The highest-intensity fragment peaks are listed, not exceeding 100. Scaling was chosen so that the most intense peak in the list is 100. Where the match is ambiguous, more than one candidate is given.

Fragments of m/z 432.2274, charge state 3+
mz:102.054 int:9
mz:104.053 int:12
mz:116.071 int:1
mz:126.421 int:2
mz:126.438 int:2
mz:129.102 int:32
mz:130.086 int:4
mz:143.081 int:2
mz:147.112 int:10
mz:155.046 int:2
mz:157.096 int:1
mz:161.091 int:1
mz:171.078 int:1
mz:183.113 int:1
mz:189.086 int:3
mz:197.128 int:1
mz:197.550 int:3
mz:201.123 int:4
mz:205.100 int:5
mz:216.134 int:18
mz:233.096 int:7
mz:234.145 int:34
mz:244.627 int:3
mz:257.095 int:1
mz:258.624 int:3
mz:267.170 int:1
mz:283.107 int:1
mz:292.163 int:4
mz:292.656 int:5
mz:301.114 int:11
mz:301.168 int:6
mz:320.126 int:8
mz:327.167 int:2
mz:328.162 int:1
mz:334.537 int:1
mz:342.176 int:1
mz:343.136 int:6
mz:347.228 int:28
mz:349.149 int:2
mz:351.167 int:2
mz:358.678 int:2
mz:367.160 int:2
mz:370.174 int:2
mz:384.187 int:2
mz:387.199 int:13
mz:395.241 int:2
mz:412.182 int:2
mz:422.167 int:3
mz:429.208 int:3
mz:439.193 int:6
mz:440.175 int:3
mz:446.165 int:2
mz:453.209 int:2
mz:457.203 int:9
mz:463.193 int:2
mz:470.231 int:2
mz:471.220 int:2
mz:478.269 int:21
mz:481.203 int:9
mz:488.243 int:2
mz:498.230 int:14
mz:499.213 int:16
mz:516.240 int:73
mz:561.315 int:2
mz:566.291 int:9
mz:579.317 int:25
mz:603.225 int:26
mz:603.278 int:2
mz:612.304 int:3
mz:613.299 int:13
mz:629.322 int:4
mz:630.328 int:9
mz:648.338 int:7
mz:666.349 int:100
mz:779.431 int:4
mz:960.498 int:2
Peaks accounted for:
666.35,y6
516.24,b5
234.15,y2
129.10,y1-H2O
347.23,y3
579.32,y5
478.27,y4
216.13,b2
499.21,b5-NH3
498.23,b5-H2O
387.20,b4
104.05,M immonium
301.11,int. GNE
147.11,y1
102.05,E immonium
320.13,int. STM
233.10,int. TM
648.34,y6-H2O
205.10,int. TM-CO
130.09,y1-NH3
629.32,b6
201.12,int. LS
779.43,y7
429.21,int. KGNE
189.09,int. ST
258.62,b5^2
612.30,b6-NH3
370.17,b4-NH3
488.24,a5
358.68,b7^2
161.09,int. ST-CO
171.08,int. ST-H2O
183.11,int. LS-H2O
Peptide: SKGNELSTMLSK (near certain, 99%)
Modifications: none
Molecular formula: C53H95N15O20S
Calculated mass: 1293.6599 Da
Explained intensity: 75%
Backbone bonds with an ion: 9 of 11
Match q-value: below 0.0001
Protein match: Cytoskeleton assembly control protein SLA2 (SMACR_05400, A0A8S8ZMF4)
Protein positions: 545-556
Organism: Sordaria macrospora
Neutral mass: 1293.660 Da

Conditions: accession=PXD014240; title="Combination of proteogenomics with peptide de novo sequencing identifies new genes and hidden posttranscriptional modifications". The material is from Sordaria macrospora. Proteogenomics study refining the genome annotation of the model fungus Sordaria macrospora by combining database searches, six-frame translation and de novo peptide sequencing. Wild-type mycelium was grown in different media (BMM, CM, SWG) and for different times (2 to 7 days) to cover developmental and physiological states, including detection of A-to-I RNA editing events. Sample conditions: strain: R19027 (wild type); genotype: wild type; genome: PRJNA391581; material: mycelium; time: 7 days; medium: BMM liquid medium; method: trypsin digestion, pH 8. The enzyme used for digestion was trypsin.